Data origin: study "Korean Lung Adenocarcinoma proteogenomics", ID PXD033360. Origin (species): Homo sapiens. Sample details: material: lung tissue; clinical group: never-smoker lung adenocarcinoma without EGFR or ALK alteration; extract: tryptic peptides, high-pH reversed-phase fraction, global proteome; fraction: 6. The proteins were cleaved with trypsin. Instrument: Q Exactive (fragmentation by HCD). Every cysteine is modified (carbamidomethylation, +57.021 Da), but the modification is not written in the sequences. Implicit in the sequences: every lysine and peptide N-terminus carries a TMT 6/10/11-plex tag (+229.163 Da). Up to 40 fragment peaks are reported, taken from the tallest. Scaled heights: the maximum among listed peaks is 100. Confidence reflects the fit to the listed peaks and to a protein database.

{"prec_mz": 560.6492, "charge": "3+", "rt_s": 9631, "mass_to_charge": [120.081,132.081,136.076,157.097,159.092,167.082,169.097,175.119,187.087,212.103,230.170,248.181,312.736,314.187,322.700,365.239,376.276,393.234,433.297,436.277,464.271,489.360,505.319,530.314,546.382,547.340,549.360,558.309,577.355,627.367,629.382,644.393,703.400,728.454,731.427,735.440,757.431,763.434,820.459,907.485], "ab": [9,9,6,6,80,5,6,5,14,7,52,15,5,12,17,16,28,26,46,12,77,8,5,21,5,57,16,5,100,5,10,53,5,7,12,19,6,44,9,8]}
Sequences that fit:
1. YALWWSPNGK (high, 99%)
Modified residues: only the fixed ones
Calculated monoisotopic mass: 1678.9237 Da
Mass error: +1.2 ppm
Matched intensity: 83%
Cleavages seen: 9 of 9
From protein: Prolyl endopeptidase FAP (FAP, Q12884)
Residues: 210-219
Measured neutral mass: 1678.926 Da
Explained peaks:
* 136.08 = Y immonium
* 159.09 = W immonium
* 212.10 = int PN
* 230.17 = cleaved tag
* 314.19 = y4-NH3 2+
* 322.70 = y4 2+
* 365.24 = a1
* 376.28 = y1
* 393.23 = b1
* 433.30 = y2
* 436.28 = a2
* 464.27 = b2
* 530.31 = y3-NH3
* 547.34 = y3
* 549.36 = a3
* 577.36 = b3
* 627.37 = y4-NH3
* 644.39 = y4
* 731.43 = y5
* 735.44 = a4
* 763.43 = b4